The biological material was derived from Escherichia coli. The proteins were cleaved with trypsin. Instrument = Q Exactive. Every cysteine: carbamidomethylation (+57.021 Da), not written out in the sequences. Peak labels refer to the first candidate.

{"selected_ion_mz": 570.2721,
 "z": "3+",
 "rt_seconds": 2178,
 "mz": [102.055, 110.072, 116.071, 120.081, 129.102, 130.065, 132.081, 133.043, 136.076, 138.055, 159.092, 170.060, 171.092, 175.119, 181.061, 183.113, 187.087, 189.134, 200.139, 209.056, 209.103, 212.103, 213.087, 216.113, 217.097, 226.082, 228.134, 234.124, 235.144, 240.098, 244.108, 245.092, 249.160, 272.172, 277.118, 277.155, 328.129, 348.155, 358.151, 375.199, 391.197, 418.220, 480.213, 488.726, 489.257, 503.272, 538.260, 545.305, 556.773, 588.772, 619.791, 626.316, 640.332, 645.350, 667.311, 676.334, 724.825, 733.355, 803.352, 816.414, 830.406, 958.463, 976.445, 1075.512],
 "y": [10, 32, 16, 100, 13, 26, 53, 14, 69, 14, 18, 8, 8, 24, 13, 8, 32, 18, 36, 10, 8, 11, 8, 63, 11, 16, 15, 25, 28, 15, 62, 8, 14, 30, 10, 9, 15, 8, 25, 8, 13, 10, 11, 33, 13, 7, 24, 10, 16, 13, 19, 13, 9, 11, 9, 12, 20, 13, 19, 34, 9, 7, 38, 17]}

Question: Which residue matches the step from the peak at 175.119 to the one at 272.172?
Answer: The difference is 97.053, which corresponds to proline (P), residue mass 97.053.

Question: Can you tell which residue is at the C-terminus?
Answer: Arginine (R)

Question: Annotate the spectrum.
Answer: 175.119 = y1 +R; 272.172 = y2 +P; 645.350 = y6; 816.414 = y8 +GN; 976.445 = y9 +C; 488.726 = y9^2+; 1075.512 = y10 +V; 538.260 = y10^2+; 619.791 = y11^2+ +Y; 676.334 = y12^2+ +L; 244.108 = b2 +GW; 358.151 = b3 +N; 480.213 = y9-NH3^2+; 216.113 = a2; 391.197 = int NLY; 133.043 = imm. C(cam); 136.076 = imm. Y; 159.092 = imm. W

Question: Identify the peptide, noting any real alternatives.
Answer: GWNLYVCGNGGMKPR (0.99)

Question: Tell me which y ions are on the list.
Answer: y1, y2, y6, y8, y9, y10, y11 and y12.

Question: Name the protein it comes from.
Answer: Nitrite reductase (NADH) large subunit (nirB, P08201), residues 701 to 715.

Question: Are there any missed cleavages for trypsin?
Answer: None were missed.